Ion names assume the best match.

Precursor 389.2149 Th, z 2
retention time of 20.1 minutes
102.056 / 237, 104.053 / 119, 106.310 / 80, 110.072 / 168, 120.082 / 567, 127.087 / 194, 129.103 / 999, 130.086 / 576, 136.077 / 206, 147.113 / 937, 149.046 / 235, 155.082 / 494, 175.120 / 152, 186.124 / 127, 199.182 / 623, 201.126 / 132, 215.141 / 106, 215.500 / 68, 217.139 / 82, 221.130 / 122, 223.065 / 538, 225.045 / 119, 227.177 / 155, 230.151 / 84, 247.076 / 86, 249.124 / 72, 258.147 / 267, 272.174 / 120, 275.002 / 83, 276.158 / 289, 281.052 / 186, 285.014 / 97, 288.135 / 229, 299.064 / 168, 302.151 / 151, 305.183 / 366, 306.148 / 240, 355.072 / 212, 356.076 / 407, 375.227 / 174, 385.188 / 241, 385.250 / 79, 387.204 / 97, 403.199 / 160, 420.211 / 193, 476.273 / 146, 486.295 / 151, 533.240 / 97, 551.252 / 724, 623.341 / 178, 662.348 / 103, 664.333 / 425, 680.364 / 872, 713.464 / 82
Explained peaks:
  147.113 y1
  305.183 y3
  420.211 y4
  551.252 y5
  664.333 y6
  227.177 b2
  129.103 y1-H2O
  130.086 y1-NH3
  230.151 y2-H2O
  533.240 y5-H2O
  199.182 a2
  104.053 imm M
Likeliest peptide: LLMDGTK, 98%
Chemical formula: C33H60N8O11S | Protein: Altered inheritance of mitochondria protein 46, mitochondrial (AIM46, P38885) | Location: 199-205 | Measured neutral mass: 776.415 Da

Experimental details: Sample from Saccharomyces cerevisiae. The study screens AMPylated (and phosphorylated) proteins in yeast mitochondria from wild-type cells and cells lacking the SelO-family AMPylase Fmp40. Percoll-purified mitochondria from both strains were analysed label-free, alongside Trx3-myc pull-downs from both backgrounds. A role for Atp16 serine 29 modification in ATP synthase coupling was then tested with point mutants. Sample conditions: material: mitochondria; genotype: wild type; method: Orbitrap Exploris 480, DDA positive mode. Cleavage enzyme: trypsin. Peptides were fragmented with HCD.